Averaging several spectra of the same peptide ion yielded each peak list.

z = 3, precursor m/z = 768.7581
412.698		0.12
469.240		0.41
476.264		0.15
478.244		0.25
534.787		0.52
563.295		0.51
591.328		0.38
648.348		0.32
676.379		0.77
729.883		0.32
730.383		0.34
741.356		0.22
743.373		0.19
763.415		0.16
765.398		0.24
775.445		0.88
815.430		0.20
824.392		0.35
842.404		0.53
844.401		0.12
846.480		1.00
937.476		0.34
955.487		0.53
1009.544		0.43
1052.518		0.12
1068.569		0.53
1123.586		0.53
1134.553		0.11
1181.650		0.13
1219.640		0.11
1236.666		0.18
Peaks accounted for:
- 476.264: y4
- 563.295: y5 +S
- 676.379: y6 +L
- 775.445: y7 +V
- 846.480: y8 +A
- 1009.544: y9 +Y
- 1123.586: y10 +N
- 1236.666: y11 +L
- 741.356: b7
- 842.404: b8 +T
- 955.487: b9 +L
- 478.244: b9^2+
- 1068.569: b10 +L
- 534.787: b10^2+
- 1181.650: b11 +L
- 591.328: b11^2+
- 648.348: b12^2+ +N
- 729.883: b13^2+ +Y
- 765.398: b14^2+ +A
- 1219.640: y11-NH3
- 824.392: b8-H2O
- 412.698: b8-H2O^2+
- 937.476: b9-H2O
- 469.240: b9-H2O^2+
- 730.383: b13^2+ isotope
Best candidate: NAHLAYATLLLNYAVLSIESK
Conf.: high
Monoisotopic mass: 2303.2525 Da
Order taken from the database: N1-A7, I18-K21

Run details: The sample is from Zea mays. Peptides were fragmented with CID.